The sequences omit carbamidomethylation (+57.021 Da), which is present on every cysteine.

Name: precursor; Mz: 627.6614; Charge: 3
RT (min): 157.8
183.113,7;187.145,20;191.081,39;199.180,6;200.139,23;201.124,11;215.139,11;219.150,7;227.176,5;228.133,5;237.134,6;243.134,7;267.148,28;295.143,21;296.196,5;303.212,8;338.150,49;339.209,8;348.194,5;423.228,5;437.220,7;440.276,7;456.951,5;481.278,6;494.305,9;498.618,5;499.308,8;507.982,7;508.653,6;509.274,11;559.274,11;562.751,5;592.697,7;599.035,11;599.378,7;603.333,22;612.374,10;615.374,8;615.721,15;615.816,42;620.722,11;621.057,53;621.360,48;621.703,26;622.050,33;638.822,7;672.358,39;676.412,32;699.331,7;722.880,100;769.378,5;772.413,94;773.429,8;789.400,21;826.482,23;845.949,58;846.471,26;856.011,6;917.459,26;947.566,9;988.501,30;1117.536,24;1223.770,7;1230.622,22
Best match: (carb)-FFVTLLEAQADYHRK
Confidence: almost certain
Modified residues: carbamylation on the N-terminus | Chemical formula: C87H129N23O24 | Calculated mass: 1879.9581 Da | Matched intensity: 56% | Cleavages seen: 12 of 14 | Organism: Homo sapiens
Peak annotations: y(12)²⁺ (722.880), y(13)²⁺ (772.413), y(14)²⁺ (845.949), b(2) (338.150), y(10)²⁺ (615.816), y(11)²⁺ (672.358), b(1) (191.081), y(8) (988.501), y(7) (917.459), y(9) (1117.536), y(4) (603.333), y(10) (1230.622), y(6) (789.400), internal TL-CO (187.145), internal VT (201.124), y(9)²⁺ (559.274), internal TL (215.139), y(2) (303.212), internal LE (243.134), y(3) (440.276), internal VT-H2O (183.113), b(3) (437.220), internal LL-CO (199.180), internal FVT (348.194), internal LL (227.176)

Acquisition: Origin (species): Homo sapiens. Conditions of this sample: run type: fraction series; material: cell lysate tryptic digest; method: 2D SCX-RP UHPLC-MS/MS, long gradients; fraction: SCX 500 mM salt step. Digestion was done with trypsin. Precursor fragmentation: HCD.